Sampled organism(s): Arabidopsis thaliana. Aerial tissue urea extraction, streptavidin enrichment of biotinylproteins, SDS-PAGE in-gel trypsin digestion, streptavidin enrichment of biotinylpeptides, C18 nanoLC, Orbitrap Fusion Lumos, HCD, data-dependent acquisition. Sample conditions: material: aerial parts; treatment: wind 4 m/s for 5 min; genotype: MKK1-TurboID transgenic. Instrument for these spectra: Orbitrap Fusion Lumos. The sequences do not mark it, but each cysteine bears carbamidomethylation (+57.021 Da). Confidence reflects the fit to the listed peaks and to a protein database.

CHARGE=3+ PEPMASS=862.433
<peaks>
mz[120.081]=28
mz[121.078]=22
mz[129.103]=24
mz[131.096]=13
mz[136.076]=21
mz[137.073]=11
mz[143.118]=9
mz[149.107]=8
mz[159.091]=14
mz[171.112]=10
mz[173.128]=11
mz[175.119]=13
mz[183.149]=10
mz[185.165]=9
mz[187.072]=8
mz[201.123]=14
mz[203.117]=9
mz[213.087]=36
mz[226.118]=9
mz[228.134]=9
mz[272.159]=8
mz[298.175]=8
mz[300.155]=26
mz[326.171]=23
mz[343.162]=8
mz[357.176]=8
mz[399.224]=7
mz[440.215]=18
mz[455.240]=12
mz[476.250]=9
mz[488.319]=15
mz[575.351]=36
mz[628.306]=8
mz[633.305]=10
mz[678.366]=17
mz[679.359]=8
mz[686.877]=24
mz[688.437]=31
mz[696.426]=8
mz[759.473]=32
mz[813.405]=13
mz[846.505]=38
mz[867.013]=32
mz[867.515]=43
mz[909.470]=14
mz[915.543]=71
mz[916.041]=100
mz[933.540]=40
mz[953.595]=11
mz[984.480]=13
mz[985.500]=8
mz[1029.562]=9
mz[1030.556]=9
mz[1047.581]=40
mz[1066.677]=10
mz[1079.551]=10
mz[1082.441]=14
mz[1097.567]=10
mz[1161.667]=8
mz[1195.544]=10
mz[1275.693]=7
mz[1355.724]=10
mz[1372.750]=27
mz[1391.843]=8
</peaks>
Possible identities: unidentified
Observed mass: 2584.277 Da